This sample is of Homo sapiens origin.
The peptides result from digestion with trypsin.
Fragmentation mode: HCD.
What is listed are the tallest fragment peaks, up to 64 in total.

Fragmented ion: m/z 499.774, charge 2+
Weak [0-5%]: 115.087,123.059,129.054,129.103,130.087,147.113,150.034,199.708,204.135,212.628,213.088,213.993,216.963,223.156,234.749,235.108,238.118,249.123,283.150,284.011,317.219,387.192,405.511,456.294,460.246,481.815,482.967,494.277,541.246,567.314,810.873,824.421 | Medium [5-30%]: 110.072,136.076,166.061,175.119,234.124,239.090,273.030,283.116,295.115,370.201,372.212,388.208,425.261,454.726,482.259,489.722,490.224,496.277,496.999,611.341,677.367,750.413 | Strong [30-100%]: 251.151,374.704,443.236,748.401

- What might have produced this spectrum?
  LHHWLHR
Match confidence: confident

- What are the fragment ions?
  110.072 H immonium, 175.119 y1, 223.156 a2, 251.151 b2, 370.201 b3-H2O, 374.704 y5^2, 388.208 b3, 425.261 y3, 443.236 y6^2, 611.341 y4, 748.401 y5, 824.421 b6

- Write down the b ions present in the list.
  b2, b3 and b6.

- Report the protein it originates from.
  Interferon lambda-3 (IFNL3, Q8IZI9), residues 151 to 157 (shared; other genes: 1).